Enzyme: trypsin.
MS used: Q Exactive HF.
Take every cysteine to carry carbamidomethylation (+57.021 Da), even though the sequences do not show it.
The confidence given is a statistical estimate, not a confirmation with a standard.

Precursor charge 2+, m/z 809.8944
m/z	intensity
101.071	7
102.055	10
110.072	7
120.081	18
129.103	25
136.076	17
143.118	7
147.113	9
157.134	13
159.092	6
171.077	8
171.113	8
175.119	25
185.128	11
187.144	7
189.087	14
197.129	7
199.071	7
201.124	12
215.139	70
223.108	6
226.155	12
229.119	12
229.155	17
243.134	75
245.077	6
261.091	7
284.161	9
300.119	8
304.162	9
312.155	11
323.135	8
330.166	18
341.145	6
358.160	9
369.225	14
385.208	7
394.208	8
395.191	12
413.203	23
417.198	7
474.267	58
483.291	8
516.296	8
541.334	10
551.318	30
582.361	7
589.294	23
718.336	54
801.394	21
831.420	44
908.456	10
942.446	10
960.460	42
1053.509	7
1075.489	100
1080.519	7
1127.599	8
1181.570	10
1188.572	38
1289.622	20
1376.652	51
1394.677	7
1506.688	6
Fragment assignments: 1075.489 y9, 243.134 b2, 215.139 a2, 474.267 y4, 718.336 y6, 1376.652 y12, 831.420 y7, 960.460 y8, 1188.572 y10, 175.119 y1, 413.203 b4-H2O, 589.294 y5, 1289.622 y11, 330.166 b3, 189.087 internal ST, 201.124 internal LD-CO, 229.119 internal LD, 312.155 b3-H2O, 942.446 y8-H2O, 102.055 Imm-E, 358.160 internal LDE, 304.162 y2, 171.077 internal ST-H2O, 171.113 internal GL, 417.198 internal STLD, 143.118 internal GL-CO, 245.077 internal DE
Match: LESTLDELEDGLER (confidence 0.99)
Chemical formula: C67H111N17O29; Mass error: +0.5 ppm; Intensity explained: 66%; Bond coverage: 11 of 13; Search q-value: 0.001